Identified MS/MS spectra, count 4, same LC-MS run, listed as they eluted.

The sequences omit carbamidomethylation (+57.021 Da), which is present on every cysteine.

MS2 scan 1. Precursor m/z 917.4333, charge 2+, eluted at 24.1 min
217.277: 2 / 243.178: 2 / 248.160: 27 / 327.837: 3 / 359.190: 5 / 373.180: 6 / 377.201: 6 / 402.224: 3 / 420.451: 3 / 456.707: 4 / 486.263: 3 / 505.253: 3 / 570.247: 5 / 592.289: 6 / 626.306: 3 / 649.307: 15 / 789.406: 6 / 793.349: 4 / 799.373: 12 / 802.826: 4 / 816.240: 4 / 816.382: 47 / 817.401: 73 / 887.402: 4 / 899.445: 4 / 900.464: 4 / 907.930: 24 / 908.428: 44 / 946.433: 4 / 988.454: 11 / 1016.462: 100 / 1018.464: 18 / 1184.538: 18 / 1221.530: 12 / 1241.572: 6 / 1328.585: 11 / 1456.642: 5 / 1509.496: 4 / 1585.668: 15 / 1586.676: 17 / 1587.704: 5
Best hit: RSELSQDAEPAGSQETK via the M+1 peak (confidence 0.90)
Protein: U3 small nucleolar RNA-associated protein 14 homolog A (UTP14A, Q9BVJ6); Residues whose order the peaks leave open: R1-E3, S5-D7, P10-A11, T16-K17
Assigned peaks: 248.16 -> y2 +TK | 377.20 -> y3 +E | 505.25 -> y4 +Q | 592.29 -> y5 +S | 649.31 -> y6 +G | 817.40 -> y8 +PA | 946.43 -> y9 +E | 373.18 -> b3 +RSE | 486.26 -> b4 +L | 816.38 -> b7 +SQD | 887.40 -> b8 +A | 1016.46 -> b9 +E | 1184.54 -> b11 +PA | 1241.57 -> b12 +G | 1328.59 -> b13 +S | 1456.64 -> b14 +Q | 1585.67 -> b15 +E | 793.35 -> b15(2+) | 359.19 -> y3-H2O | 799.37 -> b7-NH3 | 907.93 -> prec-H2O(2+) | 908.43 -> prec-NH3(2+) | 570.25 -> internal-PAGSQE | 1586.68 -> b15 M+1

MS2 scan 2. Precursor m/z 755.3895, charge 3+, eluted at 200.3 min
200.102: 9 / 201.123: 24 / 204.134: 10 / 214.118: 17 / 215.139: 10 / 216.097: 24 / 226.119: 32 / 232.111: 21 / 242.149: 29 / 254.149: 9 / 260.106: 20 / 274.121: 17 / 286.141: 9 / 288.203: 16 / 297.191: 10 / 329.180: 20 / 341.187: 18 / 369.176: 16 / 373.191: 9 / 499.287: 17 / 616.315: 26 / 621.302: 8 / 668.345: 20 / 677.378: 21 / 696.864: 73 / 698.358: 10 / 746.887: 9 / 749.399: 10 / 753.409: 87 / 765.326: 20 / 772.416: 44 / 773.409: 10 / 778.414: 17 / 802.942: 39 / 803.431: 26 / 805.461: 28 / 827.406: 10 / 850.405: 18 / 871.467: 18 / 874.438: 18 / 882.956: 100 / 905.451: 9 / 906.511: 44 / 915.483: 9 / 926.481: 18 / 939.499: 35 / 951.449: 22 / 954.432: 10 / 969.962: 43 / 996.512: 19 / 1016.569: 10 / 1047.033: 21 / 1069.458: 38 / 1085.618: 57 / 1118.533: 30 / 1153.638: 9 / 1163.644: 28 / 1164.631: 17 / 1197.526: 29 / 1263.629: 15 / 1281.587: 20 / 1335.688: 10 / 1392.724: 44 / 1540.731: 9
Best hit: GITNLCVIGGDGSLTGANLFRK via the M+1 peak (confidence 0.90)
Protein: ATP-dependent 6-phosphofructokinase, platelet type (PFKP, Q01813); Residues whose order the peaks leave open: G1-I2, G10-D11, G12-L14, G16-K22
Assigned peaks: 805.46 -> y7 | 906.51 -> y8 +T | 1163.64 -> y11 +GSL | 1335.69 -> y13 +GD | 668.35 -> y13(2+) | 1392.72 -> y14 +G | 696.86 -> y14(2+) | 753.41 -> y15(2+) +I | 802.94 -> y16(2+) +V | 882.96 -> y17(2+) +C | 939.50 -> y18(2+) +L | 996.51 -> y19(2+) +N | 1047.03 -> y20(2+) +T | 698.36 -> y20(3+) | 499.29 -> b5 | 871.47 -> b8 +CVI | 874.44 -> y17-NH3(2+) | 254.15 -> b3-H2O | 369.18 -> b4-NH3 | 749.40 -> prec-NH3(3+) | 201.12 -> internal-SL | 215.14 -> internal-IT | 216.10 -> internal-TN | 232.11 -> internal-CV-CO | 260.11 -> internal-CV | 274.12 -> internal-LC | 329.18 -> internal-ITN | 373.19 -> internal-LCV

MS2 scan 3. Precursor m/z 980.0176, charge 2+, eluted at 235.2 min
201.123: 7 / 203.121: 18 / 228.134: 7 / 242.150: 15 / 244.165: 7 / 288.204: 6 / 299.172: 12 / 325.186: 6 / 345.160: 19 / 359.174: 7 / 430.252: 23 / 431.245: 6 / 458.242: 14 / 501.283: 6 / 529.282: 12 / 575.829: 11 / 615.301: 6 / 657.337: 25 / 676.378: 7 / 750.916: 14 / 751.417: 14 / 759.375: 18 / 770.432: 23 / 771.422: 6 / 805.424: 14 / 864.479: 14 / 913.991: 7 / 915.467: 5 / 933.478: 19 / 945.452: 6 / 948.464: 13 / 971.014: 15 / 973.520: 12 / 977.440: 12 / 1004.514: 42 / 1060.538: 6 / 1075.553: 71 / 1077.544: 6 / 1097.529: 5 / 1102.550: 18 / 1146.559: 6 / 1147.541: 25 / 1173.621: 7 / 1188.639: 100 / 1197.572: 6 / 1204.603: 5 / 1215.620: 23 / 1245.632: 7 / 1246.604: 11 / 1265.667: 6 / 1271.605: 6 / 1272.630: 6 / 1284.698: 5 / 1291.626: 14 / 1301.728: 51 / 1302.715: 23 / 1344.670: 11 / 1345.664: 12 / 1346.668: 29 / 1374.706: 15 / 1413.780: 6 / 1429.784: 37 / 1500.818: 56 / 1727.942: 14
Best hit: MVGGIAQIIAAQEEMLRK via the M+1 peak (confidence 0.90)
Protein: Talin-1 (TLN1, Q9Y490); Residues whose order the peaks leave open: M1-V2, E14-K18
Assigned peaks: 676.38 -> y5 | 805.42 -> y6 +E | 933.48 -> y7 +Q | 1004.51 -> y8 +A | 1075.55 -> y9 +A | 1188.64 -> y10 +I | 1301.73 -> y11 +I | 1429.78 -> y12 +Q | 1500.82 -> y13 +A | 750.92 -> y13(2+) | 1727.94 -> y16 +GGI | 864.48 -> y16(2+) | 345.16 -> b4 | 458.24 -> b5 +I | 529.28 -> b6 +A | 657.34 -> b7 +Q | 770.43 -> b8 +I | 915.47 -> y7-H2O | 1284.70 -> y11-NH3 | 1265.67 -> b13-NH3 | 203.12 -> a2 | 501.28 -> a6 | 971.01 -> prec-NH3(2+) | 228.13 -> internal-GGI | 242.15 -> internal-QI | 299.17 -> internal-GGIA | 751.42 -> y13(2+) M+1

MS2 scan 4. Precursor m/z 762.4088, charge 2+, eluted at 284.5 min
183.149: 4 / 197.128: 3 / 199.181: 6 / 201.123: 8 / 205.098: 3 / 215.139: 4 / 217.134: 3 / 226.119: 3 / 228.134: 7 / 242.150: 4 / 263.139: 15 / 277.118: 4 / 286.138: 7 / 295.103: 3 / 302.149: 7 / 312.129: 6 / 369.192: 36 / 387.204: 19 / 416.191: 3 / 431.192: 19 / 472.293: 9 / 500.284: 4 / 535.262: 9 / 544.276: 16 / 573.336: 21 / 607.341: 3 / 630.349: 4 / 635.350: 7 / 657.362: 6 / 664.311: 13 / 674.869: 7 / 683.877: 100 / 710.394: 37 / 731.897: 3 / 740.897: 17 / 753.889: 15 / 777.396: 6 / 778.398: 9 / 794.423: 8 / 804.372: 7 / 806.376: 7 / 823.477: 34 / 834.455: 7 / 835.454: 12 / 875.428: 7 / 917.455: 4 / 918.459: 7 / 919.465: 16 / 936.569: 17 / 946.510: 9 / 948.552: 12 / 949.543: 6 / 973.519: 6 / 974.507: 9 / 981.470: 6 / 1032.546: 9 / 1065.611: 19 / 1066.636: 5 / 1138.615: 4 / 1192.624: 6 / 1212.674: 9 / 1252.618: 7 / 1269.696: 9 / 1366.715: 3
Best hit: [+43.0058]-NPGFEIIHGLLDR (confidence 0.99)
Protein: Phenylalanine--tRNA ligase beta subunit (FARSB, Q9NSD9); Residues whose order the peaks leave open: G9-R13
Assigned peaks: 573.34 -> y5 | 710.39 -> y6 +H | 823.48 -> y7 +I | 936.57 -> y8 +I | 1065.61 -> y9 +E | 1212.67 -> y10 +F | 1269.70 -> y11 +G | 635.35 -> y11(2+) | 683.88 -> y12(2+) +P | 312.13 -> b3 +[+43.0058]-NPG | 674.87 -> y12-H2O(2+) | 295.10 -> b3-NH3 | 753.89 -> prec-NH3(2+) | 205.10 -> internal-GF | 277.12 -> internal-FE | 302.15 -> internal-PGF | 431.19 -> internal-PGFE | 544.28 -> internal-PGFEI | 657.36 -> internal-PGFEII

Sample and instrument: The material is from Homo sapiens. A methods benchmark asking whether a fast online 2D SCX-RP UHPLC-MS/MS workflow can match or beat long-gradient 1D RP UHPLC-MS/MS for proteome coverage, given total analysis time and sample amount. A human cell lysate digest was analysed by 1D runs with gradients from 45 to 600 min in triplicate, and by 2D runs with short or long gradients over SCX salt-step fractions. Conditions of this sample: material: cell lysate tryptic digest; method: 1D RP UHPLC-MS/MS, 360 min gradient. Proteins were cut into peptides with trypsin. Fragment ions were generated by HCD.